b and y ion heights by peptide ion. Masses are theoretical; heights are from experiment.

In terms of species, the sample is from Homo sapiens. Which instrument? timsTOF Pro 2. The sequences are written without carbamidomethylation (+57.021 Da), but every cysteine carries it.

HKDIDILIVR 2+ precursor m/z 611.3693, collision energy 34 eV
381.188 62 b3
387.271 71 y3
500.355 38 y4
609.299 84 b5
613.440 91 y5
728.466 19 y6
841.551 83 y7
956.578 69 y8
1084.672 100 y9

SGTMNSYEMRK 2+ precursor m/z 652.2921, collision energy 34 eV
246.108 37 b3
434.254 100 y3
563.297 68 y4
726.360 38 y5
813.392 85 y6
870.330 39 b8
927.435 17 y7
1058.476 15 y8

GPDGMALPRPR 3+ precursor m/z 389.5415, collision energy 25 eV
263.166 15 y4^2
270.108 21 b3
272.172 36 y2
327.130 27 b4
355.227 32 y6^2
428.273 19 y3
449.258 100 y8^2
506.771 52 y9^2
525.326 67 y4
638.410 13 y5
709.447 56 y6
897.509 8 y8

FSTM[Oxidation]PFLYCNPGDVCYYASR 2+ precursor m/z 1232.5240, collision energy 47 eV
659.315 44 y5
727.312 61 b6
840.396 100 b7
1003.459 19 b8
1624.652 19 y13

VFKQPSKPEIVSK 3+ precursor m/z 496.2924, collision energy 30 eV
234.145 47 y2
333.213 22 y3
336.700 27 y6^2
375.239 36 b3
446.297 53 y4
492.790 100 y9^2
503.298 25 b4
575.340 23 y5
577.832 7 b10^2
672.393 30 y6
694.401 13 y12^2
800.488 18 y7
887.520 14 y8
984.572 38 y9
1112.631 14 y10
1154.657 6 b10

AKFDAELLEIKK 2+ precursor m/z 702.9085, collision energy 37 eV
275.208 16 y2
388.292 100 y3
462.235 29 b4
517.334 51 y4
533.272 49 b5
630.419 29 y5
662.314 53 b6
743.503 51 y6
775.398 58 b7
872.545 47 y7
888.483 25 b8
943.582 54 y8
1017.525 13 b9
1058.609 16 y9
1130.609 42 b10
1205.678 53 y10
1258.704 59 b11